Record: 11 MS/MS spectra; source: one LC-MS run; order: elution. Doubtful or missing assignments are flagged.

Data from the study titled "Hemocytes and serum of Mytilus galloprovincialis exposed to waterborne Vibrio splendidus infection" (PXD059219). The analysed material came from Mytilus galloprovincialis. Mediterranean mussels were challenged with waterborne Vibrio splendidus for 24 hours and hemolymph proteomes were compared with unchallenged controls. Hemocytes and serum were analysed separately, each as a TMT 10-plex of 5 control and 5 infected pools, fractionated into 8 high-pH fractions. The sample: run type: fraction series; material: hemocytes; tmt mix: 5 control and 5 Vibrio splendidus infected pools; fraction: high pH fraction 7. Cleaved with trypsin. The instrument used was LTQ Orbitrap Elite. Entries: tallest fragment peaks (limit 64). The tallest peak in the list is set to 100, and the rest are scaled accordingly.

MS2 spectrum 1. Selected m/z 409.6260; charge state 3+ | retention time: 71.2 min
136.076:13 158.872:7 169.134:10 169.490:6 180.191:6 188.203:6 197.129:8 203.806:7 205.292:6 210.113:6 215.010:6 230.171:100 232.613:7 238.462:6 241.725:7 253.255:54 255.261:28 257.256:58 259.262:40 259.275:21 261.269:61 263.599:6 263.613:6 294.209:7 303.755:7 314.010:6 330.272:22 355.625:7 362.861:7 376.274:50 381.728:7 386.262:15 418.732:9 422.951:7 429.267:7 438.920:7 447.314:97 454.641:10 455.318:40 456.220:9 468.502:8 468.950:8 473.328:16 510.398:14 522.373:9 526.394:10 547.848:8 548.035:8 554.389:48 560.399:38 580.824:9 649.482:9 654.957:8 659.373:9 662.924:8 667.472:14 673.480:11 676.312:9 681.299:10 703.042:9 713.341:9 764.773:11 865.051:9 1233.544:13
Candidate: K[+229.1629]PVLIAK[+229.1629]
Certainty: likely
Alternatives: none in contention
Measured neutral mass: 1225.856 Da
Labelled peaks: 230.171 [whole tag]; 447.314 [y(2)]; 376.274 [y(1)]; 554.389 [b(3)]; 455.318 [b(2)]; 560.399 [y(3)]; 330.272 [a(1)]; 667.472 [b(4)]; 673.480 [y(4)]; 526.394 [a(3)]

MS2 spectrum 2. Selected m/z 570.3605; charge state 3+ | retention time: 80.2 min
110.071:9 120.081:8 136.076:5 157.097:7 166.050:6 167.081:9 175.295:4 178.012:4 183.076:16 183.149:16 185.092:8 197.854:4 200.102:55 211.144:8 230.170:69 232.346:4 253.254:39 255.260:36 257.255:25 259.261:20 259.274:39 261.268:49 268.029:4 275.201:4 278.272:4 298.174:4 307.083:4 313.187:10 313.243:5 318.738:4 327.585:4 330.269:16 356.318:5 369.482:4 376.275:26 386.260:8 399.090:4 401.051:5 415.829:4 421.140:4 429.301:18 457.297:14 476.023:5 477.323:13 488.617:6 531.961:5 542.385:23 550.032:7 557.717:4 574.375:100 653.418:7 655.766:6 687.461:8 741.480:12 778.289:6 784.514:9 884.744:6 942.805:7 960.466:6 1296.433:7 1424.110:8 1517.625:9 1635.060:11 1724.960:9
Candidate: AQIAK[+229.1629]PSPLPTK[+229.1629]
Certainty: very likely
Alternatives: none in contention
Measured neutral mass: 1708.060 Da
Labelled peaks: 574.375 [y(3)]; 230.170 [whole tag]; 200.102 [b(2)]; 376.275 [y(1)]; 542.385 [int IAK[+229.1629]]; 183.076 [b(2)-NH3]; 477.323 [y(2)]; 741.480 [b(5)]; 313.187 [b(3)]; 784.514 [y(5)]; 687.461 [y(4)]; 298.174 [int SPL]

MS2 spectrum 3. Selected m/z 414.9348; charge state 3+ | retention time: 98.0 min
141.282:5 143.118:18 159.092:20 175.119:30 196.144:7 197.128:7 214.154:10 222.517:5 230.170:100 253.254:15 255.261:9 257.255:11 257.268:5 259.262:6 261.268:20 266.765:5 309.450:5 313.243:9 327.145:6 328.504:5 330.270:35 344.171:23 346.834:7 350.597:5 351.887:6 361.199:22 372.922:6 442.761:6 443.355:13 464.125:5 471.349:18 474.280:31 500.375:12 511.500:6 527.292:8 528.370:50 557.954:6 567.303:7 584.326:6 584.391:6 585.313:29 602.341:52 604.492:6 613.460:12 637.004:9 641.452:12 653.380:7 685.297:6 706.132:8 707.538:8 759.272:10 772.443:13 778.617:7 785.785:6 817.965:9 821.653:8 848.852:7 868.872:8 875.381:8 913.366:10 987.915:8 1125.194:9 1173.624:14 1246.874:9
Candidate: K[+229.1629]LGIQIWR
Certainty: very likely
Alternatives: none in contention
Measured neutral mass: 1241.783 Da
Labelled peaks: 230.170 [whole tag]; 602.341 [y(4)]; 528.370 [b(3)]; 330.270 [a(1)]; 474.280 [y(3)]; 175.119 [y(1)]; 585.313 [y(4)-NH3]; 344.171 [y(2)-NH3]; 361.199 [y(2)]; 159.092 [imm(W)]; 471.349 [b(2)]; 443.355 [a(2)]; 772.443 [y(6)]; 641.452 [b(4)]; 500.375 [a(3)]; 613.460 [a(4)]

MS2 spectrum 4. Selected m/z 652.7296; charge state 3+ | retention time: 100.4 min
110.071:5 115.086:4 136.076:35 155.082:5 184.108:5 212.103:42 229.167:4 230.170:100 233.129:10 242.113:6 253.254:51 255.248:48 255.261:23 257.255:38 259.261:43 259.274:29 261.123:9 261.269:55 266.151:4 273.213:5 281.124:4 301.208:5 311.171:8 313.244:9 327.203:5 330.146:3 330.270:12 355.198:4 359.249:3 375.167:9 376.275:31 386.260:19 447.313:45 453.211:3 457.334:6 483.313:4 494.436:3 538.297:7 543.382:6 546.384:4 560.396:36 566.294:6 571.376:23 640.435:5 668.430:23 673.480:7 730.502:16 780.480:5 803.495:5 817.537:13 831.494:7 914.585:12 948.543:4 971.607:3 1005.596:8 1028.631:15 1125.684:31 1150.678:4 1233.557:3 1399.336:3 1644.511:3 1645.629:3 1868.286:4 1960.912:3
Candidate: YPNVK[+229.1629]PGGPSGLLAK[+229.1629]
Certainty: near certain
Alternatives: none in contention
Measured neutral mass: 1955.167 Da
Labelled peaks: 230.170 [whole tag]; 447.313 [y(2)]; 212.103 [int PGG]; 560.396 [y(3)]; 136.076 [imm(Y)]; 1125.684 [y(10)]; 376.275 [y(1)]; 571.376 [int NVK[+229.1629]]; 668.430 [int PNVK[+229.1629]]; 730.502 [y(5)]; 1028.631 [y(9)]; 817.537 [y(6)]; 914.585 [y(7)]; 233.129 [a(2)]; 261.123 [b(2)]; 375.167 [b(3)]; 311.171 [int PNV]; 831.494 [b(5)]; 673.480 [y(4)]; 242.113 [int GPS]; 803.495 [a(5)]; 355.198 [int PSGL]; 971.607 [y(8)]; 453.211 [int PGGPSG]; 359.249 [y(1)-NH3]

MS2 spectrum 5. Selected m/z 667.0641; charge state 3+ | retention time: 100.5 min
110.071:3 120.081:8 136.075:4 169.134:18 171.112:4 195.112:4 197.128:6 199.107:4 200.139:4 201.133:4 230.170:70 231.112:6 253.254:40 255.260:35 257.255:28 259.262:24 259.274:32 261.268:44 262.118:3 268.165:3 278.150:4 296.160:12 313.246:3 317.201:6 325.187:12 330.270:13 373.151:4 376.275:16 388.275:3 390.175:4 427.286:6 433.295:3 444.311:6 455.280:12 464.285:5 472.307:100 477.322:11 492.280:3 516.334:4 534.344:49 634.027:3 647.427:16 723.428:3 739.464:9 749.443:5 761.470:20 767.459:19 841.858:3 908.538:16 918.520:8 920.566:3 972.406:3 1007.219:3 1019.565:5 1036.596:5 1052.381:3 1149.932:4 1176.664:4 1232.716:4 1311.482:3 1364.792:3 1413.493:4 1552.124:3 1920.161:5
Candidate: K[+229.1629]NPPTPVQFNLGTK[+229.1629]
Certainty: very likely
Alternatives: [+229.1629]-KNPPTPVQFNLGTK[+229.1629] (long shot)
The doubt is over which residue is modified.
Measured neutral mass: 1998.170 Da
Labelled peaks (first sequence): 472.307 [b(2)]; 230.170 [whole tag]; 534.344 [y(3)]; 761.470 [y(5)]; 767.459 [b(5)]; 647.427 [y(4)]; 908.538 [y(6)]; 376.275 [y(1)]; 330.270 [a(1)]; 455.280 [b(2)-NH3]; 325.187 [int PVQ]; 296.160 [int PPT]; 477.322 [y(2)]; 739.464 [a(5)]; 120.081 [imm(F)]; 444.311 [a(2)]; 1036.596 [y(7)]; 749.443 [b(5)-H2O]; 1019.565 [y(7)-NH3]; 278.150 [int PPT-H2O]; 390.175 [int QFN]; 1232.716 [y(9)]; 516.334 [y(3)-H2O]; 492.280 [int PPTPV]

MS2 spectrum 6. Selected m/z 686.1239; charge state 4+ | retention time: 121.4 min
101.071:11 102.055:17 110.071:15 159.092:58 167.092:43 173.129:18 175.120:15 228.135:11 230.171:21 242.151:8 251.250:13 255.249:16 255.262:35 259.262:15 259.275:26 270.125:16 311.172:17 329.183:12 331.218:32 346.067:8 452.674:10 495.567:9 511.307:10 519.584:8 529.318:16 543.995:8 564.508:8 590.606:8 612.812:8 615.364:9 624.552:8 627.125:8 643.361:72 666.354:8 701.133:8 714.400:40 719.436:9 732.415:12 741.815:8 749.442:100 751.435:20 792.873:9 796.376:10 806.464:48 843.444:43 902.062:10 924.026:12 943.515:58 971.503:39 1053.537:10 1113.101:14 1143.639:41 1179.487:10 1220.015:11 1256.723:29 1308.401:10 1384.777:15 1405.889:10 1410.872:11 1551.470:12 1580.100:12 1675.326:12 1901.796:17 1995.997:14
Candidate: [+229.1629]-TPTNAEQWTVQLSIH[+57.0215]PQVHLR
Certainty: likely
Alternatives: none in contention
Measured neutral mass: 2740.466 Da
Labelled peaks: 749.442 [y(6)]; 643.361 [b(4)]; 943.515 [y(7)]; 159.092 [imm(W)]; 843.444 [b(6)]; 1143.639 [y(9)]; 714.400 [b(5)]; 971.503 [b(7)]; 331.218 [b(1)]; 1256.723 [y(10)]; 230.171 [whole tag]; 311.172 [int TVQ-H2O]; 102.055 [imm(E)]; 529.318 [b(3)]; 175.120 [y(1)]; 110.071 [imm(H)]; 1384.777 [y(11)]; 329.183 [int TVQ]; 732.415 [y(6)-NH3]; 228.135 [int VQ]; 101.071 [imm(Q)]; 511.307 [b(3)-H2O]; 615.364 [a(4)]; 242.151 [int QL]

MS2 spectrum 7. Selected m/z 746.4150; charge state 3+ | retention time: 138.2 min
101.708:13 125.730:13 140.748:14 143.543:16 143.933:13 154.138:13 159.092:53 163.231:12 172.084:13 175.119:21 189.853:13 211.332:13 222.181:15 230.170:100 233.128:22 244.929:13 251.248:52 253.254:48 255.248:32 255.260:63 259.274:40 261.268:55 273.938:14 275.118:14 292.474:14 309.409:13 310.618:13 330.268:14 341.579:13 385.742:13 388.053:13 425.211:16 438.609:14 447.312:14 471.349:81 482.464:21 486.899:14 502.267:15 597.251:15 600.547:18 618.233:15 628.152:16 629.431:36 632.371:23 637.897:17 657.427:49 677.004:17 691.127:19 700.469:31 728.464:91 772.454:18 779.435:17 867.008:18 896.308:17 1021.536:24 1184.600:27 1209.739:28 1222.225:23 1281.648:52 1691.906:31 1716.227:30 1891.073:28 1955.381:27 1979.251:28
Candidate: K[+229.1629]LWAVEPYNQFSGSLIR
Certainty: very likely
Alternatives: none in contention
Measured neutral mass: 2236.223 Da
Labelled peaks: 230.170 [whole tag]; 728.464 [b(4)]; 471.349 [b(2)]; 159.092 [imm(W)]; 1281.648 [y(11)]; 657.427 [b(3)]; 629.431 [a(3)]; 700.469 [a(4)]; 1184.600 [y(10)]; 1021.536 [y(9)]; 632.371 [y(6)]; 175.119 [y(1)]; 779.435 [y(7)]; 502.267 [y(9)-H2O++]; 330.268 [a(1)]

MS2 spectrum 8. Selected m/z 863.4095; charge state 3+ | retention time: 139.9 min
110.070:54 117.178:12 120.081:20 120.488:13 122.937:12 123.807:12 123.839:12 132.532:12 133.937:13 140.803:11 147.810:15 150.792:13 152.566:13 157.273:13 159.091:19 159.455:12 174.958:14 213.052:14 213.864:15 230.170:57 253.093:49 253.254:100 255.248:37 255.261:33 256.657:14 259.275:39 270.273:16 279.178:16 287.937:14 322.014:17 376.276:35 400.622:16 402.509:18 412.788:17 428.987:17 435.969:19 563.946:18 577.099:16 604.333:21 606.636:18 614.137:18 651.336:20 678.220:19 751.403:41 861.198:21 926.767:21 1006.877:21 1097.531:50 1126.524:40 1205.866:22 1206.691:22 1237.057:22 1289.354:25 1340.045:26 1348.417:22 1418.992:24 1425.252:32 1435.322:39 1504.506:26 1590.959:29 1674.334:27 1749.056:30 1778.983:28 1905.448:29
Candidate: [+229.1629]-LTC[+57.0215]FAC[+57.0215]SGLHDPWYC[+57.0215]DK[+229.1629]
Certainty: toss-up
Alternatives: none in contention
Measured neutral mass: 2587.207 Da
Labelled peaks: 230.170 [whole tag]; 110.070 [imm(H)]; 1097.531 [y(6)]; 751.403 [b(4)]; 1126.524 [b(8)]; 376.276 [y(1)]; 604.333 [b(3)]; 120.081 [imm(F)]; 651.336 [y(3)]; 159.091 [imm(W)]

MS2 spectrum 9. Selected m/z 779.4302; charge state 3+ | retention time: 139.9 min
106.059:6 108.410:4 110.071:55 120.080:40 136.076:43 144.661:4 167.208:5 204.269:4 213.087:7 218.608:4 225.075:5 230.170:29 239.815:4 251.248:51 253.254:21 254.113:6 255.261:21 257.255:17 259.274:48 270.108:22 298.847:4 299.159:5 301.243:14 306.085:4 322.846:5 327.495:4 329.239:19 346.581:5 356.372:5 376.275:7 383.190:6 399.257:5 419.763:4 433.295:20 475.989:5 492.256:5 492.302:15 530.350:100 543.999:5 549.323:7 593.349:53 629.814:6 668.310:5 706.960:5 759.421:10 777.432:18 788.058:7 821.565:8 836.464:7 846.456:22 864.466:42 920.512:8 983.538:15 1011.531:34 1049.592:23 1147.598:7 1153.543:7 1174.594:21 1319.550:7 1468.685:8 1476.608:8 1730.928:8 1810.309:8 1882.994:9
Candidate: [+229.1629]-VYTPSSFYIPN[+0.9840]GLHPGK[+229.1629]
Certainty: very likely
Alternatives: none in contention
Measured neutral mass: 2335.269 Da
Labelled peaks: 530.350 [y(3)]; 110.071 [imm(H)]; 593.349 [b(3)]; 136.076 [imm(Y)]; 864.466 [b(6)]; 120.080 [imm(F)]; 1011.531 [b(7)]; 230.170 [whole tag]; 1049.592 [y(8)]; 846.456 [b(6)-H2O]; 270.108 [int PN[+0.9840]G]; 1174.594 [b(8)]; 433.295 [y(2)]; 329.239 [b(1)]; 777.432 [b(5)]; 983.538 [a(7)]; 492.302 [b(2)]; 301.243 [a(1)]; 759.421 [b(5)-H2O]; 376.275 [y(1)]; 213.087 [int PN[+0.9840]]; 383.190 [int IPN[+0.9840]G]

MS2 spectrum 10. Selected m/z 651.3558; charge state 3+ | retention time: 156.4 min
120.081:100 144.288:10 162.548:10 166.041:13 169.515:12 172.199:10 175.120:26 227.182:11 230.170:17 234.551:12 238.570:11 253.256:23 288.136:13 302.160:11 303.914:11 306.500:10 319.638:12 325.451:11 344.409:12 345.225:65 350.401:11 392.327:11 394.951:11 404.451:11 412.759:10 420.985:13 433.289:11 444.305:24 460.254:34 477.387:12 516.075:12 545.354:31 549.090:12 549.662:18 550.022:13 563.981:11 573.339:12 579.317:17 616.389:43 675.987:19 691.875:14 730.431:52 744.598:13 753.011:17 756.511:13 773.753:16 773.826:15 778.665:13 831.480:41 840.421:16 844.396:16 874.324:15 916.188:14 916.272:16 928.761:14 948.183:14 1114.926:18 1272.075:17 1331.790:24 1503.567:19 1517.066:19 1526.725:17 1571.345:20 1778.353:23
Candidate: [+229.1629]-LTTANTFLQC[+57.0215]LN[+0.9840]GIR
Certainty: very likely
Alternatives: none in contention
Measured neutral mass: 1951.046 Da
Labelled peaks: 120.081 [imm(F)]; 345.225 [y(3)]; 730.431 [b(5)]; 616.389 [b(4)]; 831.480 [b(6)]; 460.254 [y(4)]; 545.354 [b(3)]; 175.120 [y(1)]; 444.305 [b(2)]; 230.170 [whole tag]; 844.396 [y(7)-NH3]; 573.339 [y(5)]

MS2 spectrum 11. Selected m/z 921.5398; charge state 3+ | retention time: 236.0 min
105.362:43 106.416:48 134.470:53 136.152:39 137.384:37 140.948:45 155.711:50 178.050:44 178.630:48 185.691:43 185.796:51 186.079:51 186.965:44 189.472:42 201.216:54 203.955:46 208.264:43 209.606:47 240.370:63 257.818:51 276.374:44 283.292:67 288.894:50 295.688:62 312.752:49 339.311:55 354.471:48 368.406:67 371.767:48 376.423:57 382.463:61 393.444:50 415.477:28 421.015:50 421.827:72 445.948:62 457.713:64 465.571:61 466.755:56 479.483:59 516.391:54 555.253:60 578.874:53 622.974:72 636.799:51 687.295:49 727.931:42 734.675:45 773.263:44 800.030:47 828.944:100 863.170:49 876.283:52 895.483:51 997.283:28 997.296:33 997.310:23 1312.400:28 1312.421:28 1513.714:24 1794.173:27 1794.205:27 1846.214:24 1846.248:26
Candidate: [+229.1629]-FMGEVLMK[+229.1629]MMK[+229.1629]ASVDK[+229.1629] with an M+1 precursor
Certainty: long shot
Alternatives: [+229.1629]-IYLINMNDSTVTK[+229.1629]LVVDIPR (long shot); [+229.1629]-VLLPEMLIK[+229.1629]IHM[+15.9949]AVNSVSHR with an M+1 precursor (long shot)
Different peptides fit this precursor.
Measured neutral mass: 2761.598 Da (M+1 peak)
Labelled peaks (first sequence): 828.944 [b(10)++]; 295.688 [y(3)++]